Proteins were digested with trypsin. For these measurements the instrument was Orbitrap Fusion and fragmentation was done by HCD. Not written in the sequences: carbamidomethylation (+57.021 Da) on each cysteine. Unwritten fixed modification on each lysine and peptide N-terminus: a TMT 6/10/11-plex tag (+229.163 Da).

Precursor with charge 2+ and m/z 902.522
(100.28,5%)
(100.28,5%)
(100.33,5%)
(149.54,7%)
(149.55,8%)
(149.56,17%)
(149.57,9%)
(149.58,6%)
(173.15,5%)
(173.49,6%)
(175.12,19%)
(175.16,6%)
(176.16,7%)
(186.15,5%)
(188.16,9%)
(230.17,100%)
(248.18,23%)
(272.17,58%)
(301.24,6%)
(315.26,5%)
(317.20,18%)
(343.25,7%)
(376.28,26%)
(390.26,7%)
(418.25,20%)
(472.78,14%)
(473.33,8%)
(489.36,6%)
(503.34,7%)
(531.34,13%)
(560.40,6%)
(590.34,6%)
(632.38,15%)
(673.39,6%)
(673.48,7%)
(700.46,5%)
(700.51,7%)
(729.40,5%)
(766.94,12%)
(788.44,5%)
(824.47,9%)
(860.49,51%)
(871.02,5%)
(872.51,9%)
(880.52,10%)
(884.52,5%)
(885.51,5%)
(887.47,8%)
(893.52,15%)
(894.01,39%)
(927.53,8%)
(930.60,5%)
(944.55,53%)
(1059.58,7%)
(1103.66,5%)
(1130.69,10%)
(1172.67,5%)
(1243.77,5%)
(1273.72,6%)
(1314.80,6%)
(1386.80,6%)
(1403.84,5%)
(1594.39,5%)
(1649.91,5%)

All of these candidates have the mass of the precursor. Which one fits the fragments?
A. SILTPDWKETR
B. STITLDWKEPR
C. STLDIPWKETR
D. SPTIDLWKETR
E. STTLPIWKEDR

B - STITLDWKEPR. Number of matched b and y ions: 2 for A, 15 for B, 6 for C, 2 for D and 6 for E.

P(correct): 0.99
Interpreted peaks:
ion	m/z
cleaved tag	230.17
y2	272.17
y5	944.55
b6	860.49
p-NH3^2+	894.01
b2	418.25
y1	175.12
b1	317.20
b4	632.38
p-H2O^2+	893.52
y5^2+	472.78
b3	531.34
b9^2+	766.94
y5-NH3	927.53
y6	1059.58
a3	503.34
a2	390.26
y9	1386.80
int WKE	673.39
y8	1273.72
y7	1172.67
b8	1403.84